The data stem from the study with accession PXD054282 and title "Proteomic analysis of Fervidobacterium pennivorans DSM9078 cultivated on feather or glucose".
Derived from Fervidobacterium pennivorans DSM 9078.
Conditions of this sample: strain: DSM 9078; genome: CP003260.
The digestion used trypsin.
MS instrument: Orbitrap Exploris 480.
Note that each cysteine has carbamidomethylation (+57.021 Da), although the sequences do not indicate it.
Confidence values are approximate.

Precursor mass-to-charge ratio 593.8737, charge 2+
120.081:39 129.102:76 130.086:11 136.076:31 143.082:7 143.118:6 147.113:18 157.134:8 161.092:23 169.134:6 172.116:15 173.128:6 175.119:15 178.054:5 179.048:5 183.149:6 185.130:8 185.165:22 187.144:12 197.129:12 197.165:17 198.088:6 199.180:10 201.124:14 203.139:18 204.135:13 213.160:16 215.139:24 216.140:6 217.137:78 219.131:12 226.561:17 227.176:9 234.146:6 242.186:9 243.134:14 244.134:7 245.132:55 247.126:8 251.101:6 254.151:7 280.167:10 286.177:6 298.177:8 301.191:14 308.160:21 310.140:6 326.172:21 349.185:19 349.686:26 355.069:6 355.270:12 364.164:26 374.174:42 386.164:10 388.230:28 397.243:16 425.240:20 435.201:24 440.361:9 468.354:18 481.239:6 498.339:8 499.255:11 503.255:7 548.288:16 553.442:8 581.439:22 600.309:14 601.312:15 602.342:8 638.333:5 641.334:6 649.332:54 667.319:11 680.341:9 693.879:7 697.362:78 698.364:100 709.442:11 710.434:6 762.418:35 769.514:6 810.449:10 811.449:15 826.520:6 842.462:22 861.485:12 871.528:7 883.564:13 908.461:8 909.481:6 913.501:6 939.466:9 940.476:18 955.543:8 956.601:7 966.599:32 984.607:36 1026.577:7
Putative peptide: KIIIISTGGTIA
Conf.: 90%
PTMs: none
Elemental formula: C54H99N13O16
Share of listed intensity explained: 12%
Backbone bonds with an ion: 7 of 11
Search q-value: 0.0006
Protein's organism: Fervidobacterium pennivorans
Measured neutral mass: 1185.733 Da
Specificity: one end was not made by the enzyme
Order taken from the database: K1-I2, S6-T7, I11-A12
Peak labels: 203.139 y2; 242.186 b2; 355.270 b3; 468.354 b4; 581.439 b5; 769.514 b7; 883.564 b9; 984.607 b10; 185.130 y2-H2O; 286.177 y3-H2O; 966.599 b10-H2O; 440.361 a4; 553.442 a5